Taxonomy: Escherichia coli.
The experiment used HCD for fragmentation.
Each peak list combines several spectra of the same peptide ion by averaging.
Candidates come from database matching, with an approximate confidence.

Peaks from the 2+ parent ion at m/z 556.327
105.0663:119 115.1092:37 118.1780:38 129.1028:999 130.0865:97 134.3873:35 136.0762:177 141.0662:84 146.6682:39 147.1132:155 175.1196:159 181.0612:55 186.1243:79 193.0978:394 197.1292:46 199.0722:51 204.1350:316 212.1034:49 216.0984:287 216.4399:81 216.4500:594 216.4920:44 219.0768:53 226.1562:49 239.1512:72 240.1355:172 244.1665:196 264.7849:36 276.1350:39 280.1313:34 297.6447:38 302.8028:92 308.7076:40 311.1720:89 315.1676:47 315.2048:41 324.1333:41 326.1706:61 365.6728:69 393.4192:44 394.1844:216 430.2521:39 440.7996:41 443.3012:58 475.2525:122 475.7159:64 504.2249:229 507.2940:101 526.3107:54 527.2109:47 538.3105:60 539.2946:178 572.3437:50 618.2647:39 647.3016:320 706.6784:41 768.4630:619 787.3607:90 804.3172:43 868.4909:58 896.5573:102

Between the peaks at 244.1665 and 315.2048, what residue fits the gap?
Peak-to-peak difference 71.0383; matches alanine (A), residue mass 71.0371.

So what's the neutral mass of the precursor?
1110.639 Da, found by subtracting 1.00728 from the m/z and multiplying the difference by 2.

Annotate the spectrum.
147.1132 [y1 +K]; 244.1665 [y2 +P]; 315.2048 [y3 +A]; 443.3012 [y4 +K]; 572.3437 [y5 +E]; 768.4630 [y7 +PV]; 896.5573 [y8 +K]; 216.0984 [b2 +SQ]; 868.4909 [b8]; 129.1028 [y1-H2O]; 130.0865 [y1-NH3]; 226.1562 [y2-H2O]; 199.0722 [b2-NH3]; 326.1706 [int PVE]

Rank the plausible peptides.
#1 SQKPVEKAPK: 99%

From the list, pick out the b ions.
b2 and b8.

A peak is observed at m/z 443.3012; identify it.
Ion y4 is the peak at m/z 443.3012: the last 4 residues (KAPK), charge 1+.

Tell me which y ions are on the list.
y1, y2, y3, y4, y5, y7 and y8.